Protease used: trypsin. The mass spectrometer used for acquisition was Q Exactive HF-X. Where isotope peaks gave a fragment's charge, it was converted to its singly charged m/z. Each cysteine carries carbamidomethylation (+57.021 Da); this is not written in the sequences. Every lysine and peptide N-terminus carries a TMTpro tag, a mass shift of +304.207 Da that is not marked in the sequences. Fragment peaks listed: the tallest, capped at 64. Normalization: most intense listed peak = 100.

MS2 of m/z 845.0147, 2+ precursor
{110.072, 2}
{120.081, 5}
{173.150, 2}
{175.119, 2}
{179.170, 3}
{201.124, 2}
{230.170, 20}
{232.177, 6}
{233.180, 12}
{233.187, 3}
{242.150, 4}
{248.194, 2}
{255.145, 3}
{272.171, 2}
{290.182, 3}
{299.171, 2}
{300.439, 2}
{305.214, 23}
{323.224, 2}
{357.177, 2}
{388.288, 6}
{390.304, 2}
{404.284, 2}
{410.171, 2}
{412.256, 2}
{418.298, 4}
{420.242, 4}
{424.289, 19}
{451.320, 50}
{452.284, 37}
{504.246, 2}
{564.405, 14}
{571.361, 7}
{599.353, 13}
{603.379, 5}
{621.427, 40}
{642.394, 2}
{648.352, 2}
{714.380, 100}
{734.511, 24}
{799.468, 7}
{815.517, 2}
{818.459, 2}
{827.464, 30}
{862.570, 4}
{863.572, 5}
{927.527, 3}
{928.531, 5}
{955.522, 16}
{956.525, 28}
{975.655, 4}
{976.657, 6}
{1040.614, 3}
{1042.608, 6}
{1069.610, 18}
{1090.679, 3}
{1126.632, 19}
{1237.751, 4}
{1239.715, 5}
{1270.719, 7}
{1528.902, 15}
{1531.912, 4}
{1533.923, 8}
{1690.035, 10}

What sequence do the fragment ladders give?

Given a precursor m/z of 845.0147 and a charge of 2+, the neutral mass equals 1688.015 Da.

y ions: C-terminus first, starting mass water plus a proton (19.018):
y1 451.320: +432.302 = K(+304.21)
y2 564.405: +113.085 = L/I
y3 621.427: +57.022 = G
y4 734.511: +113.084 = L/I
y5 862.570: +128.059 = Q
y6 975.655: +113.085 = L/I
y7 1090.679: +115.024 = D
y8 1237.751: +147.072 = F
Gap between the last y ion and the whole peptide (MH+): 451.27 = F with the terminal +304.21

The b-ion series, read from the N-terminus, with a start of 1.007 (one proton):
b1 452.284: +451.277 = F with the terminal +304.21
b2 599.353: +147.069 = F
b3 714.380: +115.027 = D
b4 827.464: +113.084 = L/I
b5 955.522: +128.058 = Q

The peptide that matches is FFDIQLGIK, with a calculated mass of 1688.016 Da. Telling L from I takes more than these masses.

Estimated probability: 99%
Peak assignments: 451.320 [y1], 564.405 [y2], 621.427 [y3], 734.511 [y4], 862.570 [y5], 975.655 [y6], 1090.679 [y7], 1237.751 [y8], 452.284 [b1], 599.353 [b2], 714.380 [b3], 827.464 [b4], 955.522 [b5], 424.289 [a1], 571.361 [a2], 799.468 [a4], 927.527 [a5], 242.150 [IQ internal], 299.171 [QLG internal], 357.177 [DIQ internal], 412.256 [IQLG internal], 504.246 [FDIQ internal], 120.081 [imm. F], 305.214 [tag ion]